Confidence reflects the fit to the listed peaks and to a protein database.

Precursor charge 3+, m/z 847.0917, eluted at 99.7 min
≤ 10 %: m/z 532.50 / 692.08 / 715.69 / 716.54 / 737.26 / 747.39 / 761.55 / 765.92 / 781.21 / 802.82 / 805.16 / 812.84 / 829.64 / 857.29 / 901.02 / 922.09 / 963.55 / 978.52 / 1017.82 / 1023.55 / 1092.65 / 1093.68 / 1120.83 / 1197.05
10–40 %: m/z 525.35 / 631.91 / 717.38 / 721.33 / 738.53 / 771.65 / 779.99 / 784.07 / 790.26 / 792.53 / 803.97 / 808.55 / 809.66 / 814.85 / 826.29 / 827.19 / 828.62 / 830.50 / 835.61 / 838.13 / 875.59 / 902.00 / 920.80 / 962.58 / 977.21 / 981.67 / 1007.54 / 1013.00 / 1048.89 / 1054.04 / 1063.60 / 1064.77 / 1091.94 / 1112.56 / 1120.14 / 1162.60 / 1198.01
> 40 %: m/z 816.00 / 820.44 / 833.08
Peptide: [Carbamyl]-EKSEFKLELDDVTSNMEQIIK
Chance of being right: 20%
Runners-up: EKSEFK[Carbamyl]LELDDVTSNMEQIIK 10%; EK[Carbamyl]SEFKLELDDVTSNMEQIIK 10%; another sequence or form 60%
Measured neutral mass: 2538.253 Da
Peak assignments (best match): 631.91 b10(2+), 761.55 y6, 792.53 b6, 833.08 b14(2+), 875.59 y7, 962.58 y8, 963.55 y8 isotope, 1063.60 y9, 1064.77 y9 isotope, 1120.14 y19(2+), 1162.60 y10

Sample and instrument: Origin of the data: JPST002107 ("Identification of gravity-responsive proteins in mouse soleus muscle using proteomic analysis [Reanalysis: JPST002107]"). The biological source of the sample is Mus musculus. Experimental condition: strain: C57BL/6J; material: soleus muscle; treatment: hindlimb unloading. Enzyme used for proteolysis: trypsin. Instrument of acquisition: LTQ Orbitrap Elite. Fragment tolerance: 0.5 m/z.